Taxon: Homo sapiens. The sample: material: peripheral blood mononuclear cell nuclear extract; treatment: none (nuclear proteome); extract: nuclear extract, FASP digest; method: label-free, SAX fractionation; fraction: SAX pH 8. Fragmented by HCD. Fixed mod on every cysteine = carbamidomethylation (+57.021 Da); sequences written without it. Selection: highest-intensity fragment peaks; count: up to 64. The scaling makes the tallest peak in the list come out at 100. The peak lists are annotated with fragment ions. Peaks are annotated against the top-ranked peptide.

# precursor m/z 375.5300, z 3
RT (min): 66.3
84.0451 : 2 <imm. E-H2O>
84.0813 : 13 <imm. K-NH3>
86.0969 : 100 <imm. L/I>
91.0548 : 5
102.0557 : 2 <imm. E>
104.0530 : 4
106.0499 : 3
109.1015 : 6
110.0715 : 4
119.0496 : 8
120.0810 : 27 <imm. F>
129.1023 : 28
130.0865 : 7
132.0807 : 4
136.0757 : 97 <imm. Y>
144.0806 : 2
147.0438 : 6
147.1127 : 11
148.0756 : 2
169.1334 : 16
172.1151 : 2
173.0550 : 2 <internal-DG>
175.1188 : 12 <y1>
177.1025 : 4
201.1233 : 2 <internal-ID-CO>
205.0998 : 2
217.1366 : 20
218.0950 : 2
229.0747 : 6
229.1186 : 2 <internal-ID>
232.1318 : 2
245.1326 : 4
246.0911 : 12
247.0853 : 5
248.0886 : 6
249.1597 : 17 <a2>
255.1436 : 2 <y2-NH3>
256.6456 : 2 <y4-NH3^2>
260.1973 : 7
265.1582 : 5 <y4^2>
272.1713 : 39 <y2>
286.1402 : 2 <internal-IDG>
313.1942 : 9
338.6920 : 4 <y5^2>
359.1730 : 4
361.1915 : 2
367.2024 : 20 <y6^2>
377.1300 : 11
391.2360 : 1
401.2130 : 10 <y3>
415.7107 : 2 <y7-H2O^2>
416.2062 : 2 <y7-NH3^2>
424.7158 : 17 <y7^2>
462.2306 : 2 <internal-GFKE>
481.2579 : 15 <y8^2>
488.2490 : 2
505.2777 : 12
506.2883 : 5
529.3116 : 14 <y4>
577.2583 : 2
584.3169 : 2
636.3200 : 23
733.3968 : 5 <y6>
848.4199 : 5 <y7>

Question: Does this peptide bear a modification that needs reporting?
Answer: Modifications to report: none.

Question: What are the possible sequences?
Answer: YIDGFKEPR [0.99]

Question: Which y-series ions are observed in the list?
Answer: y1, y2, y3, y4, y5, y6, y7 and y8.

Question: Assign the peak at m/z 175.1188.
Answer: m/z 175.1188: y1, the last residue (R), charge 1+.